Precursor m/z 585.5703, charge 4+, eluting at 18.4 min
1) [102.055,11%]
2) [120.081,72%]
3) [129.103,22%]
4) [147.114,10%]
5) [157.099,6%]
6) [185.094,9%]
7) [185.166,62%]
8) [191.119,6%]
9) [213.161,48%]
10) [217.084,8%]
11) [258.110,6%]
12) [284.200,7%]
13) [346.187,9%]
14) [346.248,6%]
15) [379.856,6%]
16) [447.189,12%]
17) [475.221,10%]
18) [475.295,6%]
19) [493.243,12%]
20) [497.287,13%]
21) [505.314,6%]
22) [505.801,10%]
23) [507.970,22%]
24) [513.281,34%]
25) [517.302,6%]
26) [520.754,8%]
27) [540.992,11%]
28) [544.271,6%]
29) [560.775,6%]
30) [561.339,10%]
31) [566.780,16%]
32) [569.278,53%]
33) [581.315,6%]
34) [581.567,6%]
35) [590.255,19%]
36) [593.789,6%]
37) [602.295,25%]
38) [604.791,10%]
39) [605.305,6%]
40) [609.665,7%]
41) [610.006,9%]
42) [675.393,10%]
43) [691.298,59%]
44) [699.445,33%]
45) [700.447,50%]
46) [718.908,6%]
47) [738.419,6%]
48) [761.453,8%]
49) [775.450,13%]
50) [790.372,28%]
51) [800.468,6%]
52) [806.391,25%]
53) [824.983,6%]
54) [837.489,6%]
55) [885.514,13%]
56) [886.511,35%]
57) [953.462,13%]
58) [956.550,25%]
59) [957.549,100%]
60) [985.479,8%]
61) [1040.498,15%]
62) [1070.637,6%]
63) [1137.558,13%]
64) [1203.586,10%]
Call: RAGIDARPGVKVESLVTDENGR, 90%
PTMs: none; Intensity explained: 22%; Backbone bonds with an ion: 9 of 21; From protein: Dihydrolipoyl dehydrogenase (C3Y92_06225, A0A4P6HIH4); Position in protein: 225-246; Precursor neutral mass: 2338.252 Da
Fragment ions:
1) [102.055,11%] = immonium E
2) [120.081,72%] = ?
3) [129.103,22%] = ?
4) [147.114,10%] = ?
5) [157.099,6%] = ?
6) [185.094,9%] = ?
7) [185.166,62%] = ?
8) [191.119,6%] = b4-NH3++
9) [213.161,48%] = ?
10) [217.084,8%] = ?
11) [258.110,6%] = ?
12) [284.200,7%] = ?
13) [346.187,9%] = y3
14) [346.248,6%] = ?
15) [379.856,6%] = ?
16) [447.189,12%] = ?
17) [475.221,10%] = ?
18) [475.295,6%] = ?
19) [493.243,12%] = ?
20) [497.287,13%] = b10++
21) [505.314,6%] = ?
22) [505.801,10%] = ?
23) [507.970,22%] = ?
24) [513.281,34%] = b5
25) [517.302,6%] = b15+++
26) [520.754,8%] = ?
27) [540.992,11%] = ?
28) [544.271,6%] = ?
29) [560.775,6%] = ?
30) [561.339,10%] = b11++
31) [566.780,16%] = ?
32) [569.278,53%] = ?
33) [581.315,6%] = prec-NH3++++
34) [581.567,6%] = prec-NH3++++ iso1
35) [590.255,19%] = y5
36) [593.789,6%] = ?
37) [602.295,25%] = ?
38) [604.791,10%] = ?
39) [605.305,6%] = ?
40) [609.665,7%] = y17+++
41) [610.006,9%] = ?
42) [675.393,10%] = b13++
43) [691.298,59%] = y6
44) [699.445,33%] = ?
45) [700.447,50%] = ?
46) [718.908,6%] = b14++
47) [738.419,6%] = ?
48) [761.453,8%] = ?
49) [775.450,13%] = b15++
50) [790.372,28%] = y7
51) [800.468,6%] = ?
52) [806.391,25%] = ?
53) [824.983,6%] = b16++
54) [837.489,6%] = ?
55) [885.514,13%] = ?
56) [886.511,35%] = ?
57) [953.462,13%] = ?
58) [956.550,25%] = ?
59) [957.549,100%] = ?
60) [985.479,8%] = ?
61) [1040.498,15%] = ?
62) [1070.637,6%] = ?
63) [1137.558,13%] = ?
64) [1203.586,10%] = ?
Likely interfering peptide: LKHFENSEFAPSFDSEEAKK, 4+, precursor 585.79. Ions: y1 (147.114), y3 (346.248), y7 (806.391), y8 (953.462), b8 (985.479), y9 (1040.498), b10 (1203.586)

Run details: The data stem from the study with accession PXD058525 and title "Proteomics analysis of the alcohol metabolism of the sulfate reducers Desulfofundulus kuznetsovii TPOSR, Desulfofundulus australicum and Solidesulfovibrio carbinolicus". Sample conditions: material: cells; genotype: wild type; treatment: electron donor: ethanol; dose: 20 mM; medium: sulfate basal medium with cobalt and vitamin B12; time: mid-exponential phase. Digestion was done with trypsin. Instrument used: Orbitrap Exploris 480. Fragmentation used: HCD.